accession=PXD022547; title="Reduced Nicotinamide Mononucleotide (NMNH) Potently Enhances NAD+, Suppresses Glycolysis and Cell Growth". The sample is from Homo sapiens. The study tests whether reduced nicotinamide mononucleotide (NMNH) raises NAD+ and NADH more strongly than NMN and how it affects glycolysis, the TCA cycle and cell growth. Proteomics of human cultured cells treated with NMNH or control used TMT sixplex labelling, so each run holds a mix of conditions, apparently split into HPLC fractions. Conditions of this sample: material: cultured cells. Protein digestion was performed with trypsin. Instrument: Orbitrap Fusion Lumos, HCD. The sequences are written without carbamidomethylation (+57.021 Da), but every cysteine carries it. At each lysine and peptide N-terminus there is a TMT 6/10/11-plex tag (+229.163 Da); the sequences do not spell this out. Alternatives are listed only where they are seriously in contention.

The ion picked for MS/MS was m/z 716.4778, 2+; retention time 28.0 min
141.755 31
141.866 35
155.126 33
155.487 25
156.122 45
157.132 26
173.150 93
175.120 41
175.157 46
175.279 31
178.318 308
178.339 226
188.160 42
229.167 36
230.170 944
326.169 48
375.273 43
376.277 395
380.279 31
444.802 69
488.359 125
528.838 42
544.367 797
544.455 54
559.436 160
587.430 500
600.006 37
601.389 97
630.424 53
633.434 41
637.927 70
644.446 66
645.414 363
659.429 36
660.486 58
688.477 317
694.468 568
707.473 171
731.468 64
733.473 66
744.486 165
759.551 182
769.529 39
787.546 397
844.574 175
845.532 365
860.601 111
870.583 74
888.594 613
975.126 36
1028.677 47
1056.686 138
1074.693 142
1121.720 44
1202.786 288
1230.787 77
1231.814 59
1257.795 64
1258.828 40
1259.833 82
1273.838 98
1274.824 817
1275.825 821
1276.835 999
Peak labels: 376.277 is y1 +K; 544.367 is y3 +PA; 645.414 is y4 +T; 744.486 is y5 +V; 845.532 is y6 +T; 587.430 is b1 +K; 688.477 is b2 +T; 787.546 is b3 +V; 888.594 is b4 +T; 444.802 is b4++; 1056.686 is b6 +PA; 769.529 is b3-H2O; 870.583 is b4-H2O; 559.436 is a1; 660.486 is a2; 759.551 is a3; 860.601 is a4; 707.473 is precursor-H2O++; 230.170 is whole tag
Candidate: KTVTPAK (98%)
Elemental formula: C57[13C]12H121N12[15N]3O16
Theoretical neutral mass: 1430.9429 Da
Error: -1.3 ppm
Bond coverage: 5 of 6
Source protein: Nucleolin (NCL, P19338)
Taxon: Homo sapiens
Precursor neutral mass: 1430.941 Da
Residues the ladder does not order: P5-A6